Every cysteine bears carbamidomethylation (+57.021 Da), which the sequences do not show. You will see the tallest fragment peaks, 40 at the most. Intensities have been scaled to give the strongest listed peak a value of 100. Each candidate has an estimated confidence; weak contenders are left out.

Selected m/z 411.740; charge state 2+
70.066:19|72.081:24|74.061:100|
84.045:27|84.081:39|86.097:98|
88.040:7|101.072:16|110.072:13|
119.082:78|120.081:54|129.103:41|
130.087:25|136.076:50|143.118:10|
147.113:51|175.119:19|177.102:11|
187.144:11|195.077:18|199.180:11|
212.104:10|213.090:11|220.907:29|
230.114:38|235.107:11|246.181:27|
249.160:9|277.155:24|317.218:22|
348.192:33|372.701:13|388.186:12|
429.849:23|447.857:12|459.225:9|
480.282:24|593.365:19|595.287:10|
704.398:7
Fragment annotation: y1 +K (147.113) | y2 +V (246.181) | y3 +A (317.218) | y4 +Y (480.282) | y5 +I (593.365) | b2 +TQ (230.114) | y1-H2O (129.103) | y1-NH3 (130.087) | y6-NH3 (704.398) | b2-H2O (212.104) | b2-NH3 (213.090) | a1 (74.061) | int(YA) (235.107) | int(IY-CO) (249.160) | int(IY) (277.155) | int(IYA) (348.192) | imm V (72.081) | imm Q-NH3 (84.045) | imm K-NH3 (84.081) | imm L/I (86.097) | imm Q (101.072) | imm Y (136.076)
Hits:
- TQIYAVK [99%]
Calculated mass: 821.4647 Da; Intensity explained: 66%; Bond coverage: 5 of 6; Source protein: 13 kDa ribonucleoprotein-associated protein (SNU13, P39990); Residues: 112-118; Organism: Saccharomyces cerevisiae; Precursor neutral mass: 821.465 Da; Order not fixed by the main ion series: T1-Q2

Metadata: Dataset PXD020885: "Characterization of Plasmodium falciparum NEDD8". The sample comes from Saccharomyces cerevisiae. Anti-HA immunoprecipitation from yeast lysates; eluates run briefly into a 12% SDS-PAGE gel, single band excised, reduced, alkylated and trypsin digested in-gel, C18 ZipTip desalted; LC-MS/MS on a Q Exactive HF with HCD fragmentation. Experimental condition: strain: BY4741; material: anti-HA immunoprecipitate of cell lysate; genotype: rub1 deletion expressing HA-tagged yeast Rub1; treatment: anti-HA immunoprecipitation; medium: YPD; extract: in-gel tryptic digest. Cleaved with trypsin. The instrument was Q Exactive HF, and the fragmentation method was HCD.